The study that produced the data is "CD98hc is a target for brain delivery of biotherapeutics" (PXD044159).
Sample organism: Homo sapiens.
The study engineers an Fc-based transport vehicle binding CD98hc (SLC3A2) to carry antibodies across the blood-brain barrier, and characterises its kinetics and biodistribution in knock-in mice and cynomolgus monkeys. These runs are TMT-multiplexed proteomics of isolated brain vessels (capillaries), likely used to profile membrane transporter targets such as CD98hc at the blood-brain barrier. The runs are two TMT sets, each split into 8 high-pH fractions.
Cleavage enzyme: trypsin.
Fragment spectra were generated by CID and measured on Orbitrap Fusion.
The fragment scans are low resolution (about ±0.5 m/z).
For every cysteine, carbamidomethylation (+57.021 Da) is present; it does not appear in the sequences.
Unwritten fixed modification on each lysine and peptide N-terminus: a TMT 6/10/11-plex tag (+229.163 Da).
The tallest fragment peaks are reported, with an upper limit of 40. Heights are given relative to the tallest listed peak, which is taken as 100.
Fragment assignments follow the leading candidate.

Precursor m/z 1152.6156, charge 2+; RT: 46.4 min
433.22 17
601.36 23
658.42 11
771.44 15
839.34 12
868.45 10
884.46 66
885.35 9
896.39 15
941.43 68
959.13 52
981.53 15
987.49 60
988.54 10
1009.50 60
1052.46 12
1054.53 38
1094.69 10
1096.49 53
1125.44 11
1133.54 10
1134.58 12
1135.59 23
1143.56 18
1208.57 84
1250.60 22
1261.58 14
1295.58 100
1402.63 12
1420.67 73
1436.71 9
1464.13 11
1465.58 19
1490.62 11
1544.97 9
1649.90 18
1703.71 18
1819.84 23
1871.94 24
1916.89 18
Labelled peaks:
433.22,y2 +GK
601.36,y4 +PA
658.42,y5 +G
771.44,y6 +P(ox)
884.46,y7 +P(ox)
941.43,y8 +G
1054.53,y9 +P(ox)
1208.57,y11 +GP
1295.58,y12 +S
1465.58,y14 +GI
1649.90,y16 +PS
1819.84,y18 +P(ox)G
1916.89,y19 +P
959.13,y19++
987.49,y20++ +G
839.34,b7
896.39,b8 +G
1009.50,b9 +I
1096.49,b10 +S
1250.60,b12 +GP
1420.67,b14 +P(ox)G
1703.71,b17 +P(ox)P(ox)G
1871.94,b19 +PA
1133.54,y10-H2O
1134.58,y10-NH3
1135.59,b11-H2O
1402.63,b14-H2O
868.45,a8
981.53,a9
1143.56,prec-H2O++
885.35,y7 isotope
First choice: TGPP(ox)GPSGISGPP(ox)GP(ox)P(ox)GPAGK
P(correct): 70%
Runners-up: other (confidence 30%)
Observed mass: 2303.217 Da